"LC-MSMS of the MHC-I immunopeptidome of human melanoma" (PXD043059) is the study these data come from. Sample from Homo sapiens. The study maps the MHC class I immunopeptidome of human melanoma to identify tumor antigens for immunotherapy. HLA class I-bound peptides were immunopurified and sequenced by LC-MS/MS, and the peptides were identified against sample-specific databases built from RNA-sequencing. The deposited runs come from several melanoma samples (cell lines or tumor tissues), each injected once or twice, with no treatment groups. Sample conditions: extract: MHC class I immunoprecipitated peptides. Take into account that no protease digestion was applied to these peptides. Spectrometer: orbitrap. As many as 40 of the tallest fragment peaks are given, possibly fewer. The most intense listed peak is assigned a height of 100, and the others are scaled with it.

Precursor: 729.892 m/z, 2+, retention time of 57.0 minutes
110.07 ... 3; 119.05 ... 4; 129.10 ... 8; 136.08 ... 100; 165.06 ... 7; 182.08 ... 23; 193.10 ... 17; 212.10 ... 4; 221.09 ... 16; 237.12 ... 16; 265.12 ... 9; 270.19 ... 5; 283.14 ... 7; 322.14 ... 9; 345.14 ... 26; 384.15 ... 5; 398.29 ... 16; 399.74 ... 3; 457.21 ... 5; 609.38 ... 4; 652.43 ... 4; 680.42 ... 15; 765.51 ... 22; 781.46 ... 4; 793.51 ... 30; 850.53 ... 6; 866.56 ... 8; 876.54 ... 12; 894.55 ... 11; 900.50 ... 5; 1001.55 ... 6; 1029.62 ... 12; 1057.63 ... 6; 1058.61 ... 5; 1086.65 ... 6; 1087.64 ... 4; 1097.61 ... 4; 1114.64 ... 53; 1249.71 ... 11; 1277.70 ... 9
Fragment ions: 182.08 = y1, 345.14 = y2, 270.19 = b2, 398.29 = b3, 609.38 = b5, 680.42 = b6, 793.51 = b7, 894.55 = b8, 1057.63 = b9, 1114.64 = b10, 1277.70 = b11, 384.15 = y3-H2O, 876.54 = b8-H2O, 1097.61 = b10-NH3, 652.43 = a6, 765.51 = a7, 866.56 = a8, 1029.62 = a9, 1249.71 = a11, 193.10 = internal YG-CO, 212.10 = internal PN, 221.09 = internal YG, 237.12 = internal TY-CO, 265.12 = internal TY, 283.14 = internal PNA, 322.14 = internal TYG, 136.08 = Imm-Y
Leading candidate: RIKPNAITYGYY
Assignment confidence: 99%
Matched intensity: 87%
Cleavages seen: 9 of 11
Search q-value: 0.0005
From protein: DENN domain-containing protein 4C (DENND4C, Q5VZ89)
Position in protein: 850-861
Order taken from the database: R1-I2, P4-N5